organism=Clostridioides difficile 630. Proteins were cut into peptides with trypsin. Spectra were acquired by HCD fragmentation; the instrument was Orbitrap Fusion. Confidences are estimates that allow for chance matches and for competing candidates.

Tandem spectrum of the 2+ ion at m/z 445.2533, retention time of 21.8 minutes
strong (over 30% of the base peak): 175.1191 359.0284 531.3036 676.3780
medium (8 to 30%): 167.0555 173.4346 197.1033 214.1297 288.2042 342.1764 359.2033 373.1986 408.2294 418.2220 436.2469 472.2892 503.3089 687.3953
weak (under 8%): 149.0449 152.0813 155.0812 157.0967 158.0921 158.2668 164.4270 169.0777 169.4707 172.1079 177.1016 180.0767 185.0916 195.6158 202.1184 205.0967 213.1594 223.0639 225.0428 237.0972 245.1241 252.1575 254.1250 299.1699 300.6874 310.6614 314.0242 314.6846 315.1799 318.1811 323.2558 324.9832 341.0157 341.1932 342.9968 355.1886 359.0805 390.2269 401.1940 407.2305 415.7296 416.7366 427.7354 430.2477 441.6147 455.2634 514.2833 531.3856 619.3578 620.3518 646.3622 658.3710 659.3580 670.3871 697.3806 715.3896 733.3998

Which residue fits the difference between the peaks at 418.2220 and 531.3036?
The residue mass of leucine or isoleucine (L/I) is 113.0841, which matches the gap of 113.0816.

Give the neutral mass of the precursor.
A neutral mass of 888.492 Da follows from (m/z − 1.00728) × 2.

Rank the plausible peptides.
1. GRGFLPSR | high

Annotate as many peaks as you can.
676.38 [y6] | 531.30 [b5] | 175.12 [y1] | 359.20 [y3] | 503.31 [a5] | 197.10 [b2-NH3] | 342.18 [y3-NH3] | 472.29 [y4] | 687.40 [a7] | 436.25 [precursor-H2O²⁺] | 408.23 [y7-NH3²⁺] | 418.22 [b4] | 214.13 [b2] | 158.09 [y1-NH3] | 619.36 [y5] | 254.13 [b3-NH3] | 715.39 [b7] | 245.12 [y2-NH3] | 185.09 [internal-PS] | 658.37 [y6-H2O] | 341.19 [y3-H2O] | 401.19 [b4-NH3] | 697.38 [b7-H2O] | 157.10 [internal-PS-CO] | 390.23 [a4] | 455.26 [y4-NH3] | 205.10 [internal-GF] | 177.10 [internal-GF-CO] | 659.36 [y6-NH3] | 318.18 [internal-GFL] | 514.28 [b5-NH3] | 314.68 [b6²⁺]

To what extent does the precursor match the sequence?
Error in ppm: -1.1 (calculated m/z 445.2538).

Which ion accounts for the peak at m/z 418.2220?
m/z: 418.2220 | Ion: b4 | Description: the first 4 residues (GRGF), charge 1+